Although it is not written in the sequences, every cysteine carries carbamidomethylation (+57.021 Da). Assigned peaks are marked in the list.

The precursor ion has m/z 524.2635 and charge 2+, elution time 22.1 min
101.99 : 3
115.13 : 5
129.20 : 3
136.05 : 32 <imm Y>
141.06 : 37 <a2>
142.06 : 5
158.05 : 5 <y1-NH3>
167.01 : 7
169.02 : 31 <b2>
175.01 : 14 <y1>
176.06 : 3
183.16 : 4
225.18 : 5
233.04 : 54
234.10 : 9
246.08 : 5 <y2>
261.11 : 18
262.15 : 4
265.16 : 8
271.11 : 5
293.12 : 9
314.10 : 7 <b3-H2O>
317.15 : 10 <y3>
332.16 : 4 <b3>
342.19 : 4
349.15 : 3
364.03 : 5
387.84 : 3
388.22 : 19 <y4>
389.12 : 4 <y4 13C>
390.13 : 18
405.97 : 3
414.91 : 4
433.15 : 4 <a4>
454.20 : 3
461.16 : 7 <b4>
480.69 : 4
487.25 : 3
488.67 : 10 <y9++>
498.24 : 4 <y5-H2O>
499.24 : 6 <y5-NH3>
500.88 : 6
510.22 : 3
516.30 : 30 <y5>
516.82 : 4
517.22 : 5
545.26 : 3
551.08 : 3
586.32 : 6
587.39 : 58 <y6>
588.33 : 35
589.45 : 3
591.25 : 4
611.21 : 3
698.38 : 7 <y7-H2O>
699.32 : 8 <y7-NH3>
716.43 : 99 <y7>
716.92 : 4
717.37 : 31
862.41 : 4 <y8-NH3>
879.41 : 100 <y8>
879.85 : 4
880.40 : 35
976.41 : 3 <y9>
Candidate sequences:
1. APYEAQAAAR, near certain, 99%
Modifications: none
Formula: C45H70N14O15
Neutral mass: 1046.512 Da
Order not fixed by the main ion series: none

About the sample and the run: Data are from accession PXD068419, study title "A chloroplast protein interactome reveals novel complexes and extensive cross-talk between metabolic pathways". The sample was sourced from Chlamydomonas reinhardtii. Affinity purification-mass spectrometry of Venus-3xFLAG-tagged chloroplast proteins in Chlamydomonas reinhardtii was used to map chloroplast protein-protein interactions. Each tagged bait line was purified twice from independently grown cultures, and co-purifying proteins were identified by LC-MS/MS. Sample conditions: material: cells; genotype: expressing Venus-3xFLAG-tagged chloroplast protein; treatment: anti-FLAG affinity purification; medium: TP medium, air bubbling, 150 umol photons m-2 s-1 light; extract: FLAG pull-down eluate, in-gel tryptic digest. Enzyme used for proteolysis: trypsin. The peptides were measured on Orbitrap Fusion Lumos. Fragment tolerance: 0.5 m/z.